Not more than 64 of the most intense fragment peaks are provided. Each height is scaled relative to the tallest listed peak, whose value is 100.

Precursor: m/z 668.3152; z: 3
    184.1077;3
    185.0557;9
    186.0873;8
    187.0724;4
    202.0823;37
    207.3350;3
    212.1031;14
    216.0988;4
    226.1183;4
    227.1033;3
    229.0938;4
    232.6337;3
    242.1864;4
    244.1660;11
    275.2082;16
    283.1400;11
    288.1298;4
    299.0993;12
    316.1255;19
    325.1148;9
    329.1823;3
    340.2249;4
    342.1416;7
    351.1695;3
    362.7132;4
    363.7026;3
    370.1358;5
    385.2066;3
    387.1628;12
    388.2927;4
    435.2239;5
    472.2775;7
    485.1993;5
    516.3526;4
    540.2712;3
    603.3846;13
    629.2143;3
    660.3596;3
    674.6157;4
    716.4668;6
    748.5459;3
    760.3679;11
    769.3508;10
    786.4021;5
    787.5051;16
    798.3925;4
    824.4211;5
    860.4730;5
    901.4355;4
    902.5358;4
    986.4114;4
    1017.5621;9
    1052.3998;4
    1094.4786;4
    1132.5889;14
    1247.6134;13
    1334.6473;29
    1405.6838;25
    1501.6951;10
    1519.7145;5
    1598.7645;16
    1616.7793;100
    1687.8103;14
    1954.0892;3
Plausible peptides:
1) SNNAPNASDDDDALSQLKK (near certain)
Modifications: none
Mass error: -0.1 ppm
Share of listed intensity explained: 77%
Backbone bonds with an ion: 16 of 18
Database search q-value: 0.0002
Protein match: Bud site selection protein 6 (BUD6, P41697)
Protein positions: 226-244
What each peak is:
- 275.2082: y2+
- 388.2927: y3+
- 516.3526: y4+
- 603.3846: y5+
- 716.4668: y6+
- 787.5051: y7+
- 902.5358: y8+
- 1017.5621: y9+
- 1132.5889: y10+
- 1247.6134: y11+
- 1334.6473: y12+
- 1405.6838: y13+
- 1519.7145: y14+
- 760.3679: y14++
- 1616.7793: y15+
- 1687.8103: y16+
- 901.4355: y17++
- 202.0823: b2+
- 316.1255: b3+
- 387.1628: b4+
- 1598.7645: y15-H2O+
- 185.0557: b2-NH3+
- 299.0993: b3-NH3+
- 370.1358: b4-NH3+
- 288.1298: a3+
- 184.1077: internal PN-CO
- 186.0873: internal NA
- 187.0724: internal DA
- 212.1031: internal PN
- 216.0988: internal SQ
- 229.0938: internal NN
- 242.1864: internal LK
- 283.1400: internal NAP
- 329.1823: internal LSQ
- 485.1993: internal PNASD

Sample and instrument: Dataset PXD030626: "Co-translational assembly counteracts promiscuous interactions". The sample was sourced from Saccharomyces cerevisiae. Sample details: material: affinity pull-down eluate. Protease for the digest: trypsin. Mass spectrometer: Orbitrap Fusion Lumos. Multiply charged fragments may be listed at their singly charged m/z, since the data were charge-deconvoluted.